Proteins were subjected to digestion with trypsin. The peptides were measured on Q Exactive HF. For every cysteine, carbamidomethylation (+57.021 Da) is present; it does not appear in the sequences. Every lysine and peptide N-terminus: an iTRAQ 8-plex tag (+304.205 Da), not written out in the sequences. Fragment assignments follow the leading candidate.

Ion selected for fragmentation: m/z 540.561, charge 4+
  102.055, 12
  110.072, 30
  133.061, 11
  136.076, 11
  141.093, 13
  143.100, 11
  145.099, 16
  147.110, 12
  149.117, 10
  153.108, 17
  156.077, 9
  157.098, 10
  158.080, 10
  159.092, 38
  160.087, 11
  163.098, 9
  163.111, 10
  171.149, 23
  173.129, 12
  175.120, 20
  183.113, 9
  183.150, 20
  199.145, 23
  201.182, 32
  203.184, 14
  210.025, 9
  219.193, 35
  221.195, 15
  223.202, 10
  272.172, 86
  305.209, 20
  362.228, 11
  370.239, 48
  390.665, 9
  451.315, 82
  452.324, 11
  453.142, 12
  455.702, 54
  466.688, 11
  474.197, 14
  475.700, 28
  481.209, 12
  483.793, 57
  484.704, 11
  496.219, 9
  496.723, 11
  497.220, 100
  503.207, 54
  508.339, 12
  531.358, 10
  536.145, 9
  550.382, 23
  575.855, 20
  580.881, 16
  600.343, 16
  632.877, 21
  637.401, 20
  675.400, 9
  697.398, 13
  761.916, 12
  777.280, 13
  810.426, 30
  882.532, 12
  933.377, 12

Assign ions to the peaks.
102.055 [immonium E], 159.092 [immonium W], 451.315 [y1], 483.793 [b3++], 575.855 [b5++], 632.877 [b6++], 637.401 [y2], 697.398 [b7++], 761.916 [b8++]

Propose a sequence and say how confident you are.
{"NKDLANEEWK": 0.99}

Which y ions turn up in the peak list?
y1 and y2.

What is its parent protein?
Putative nucleolar GTP-binding protein 1 (C7M84_005177, A0A423TIL5), residues 420 to 429.

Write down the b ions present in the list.
b3, b5, b6, b7 and b8.

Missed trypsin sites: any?
1, after K2.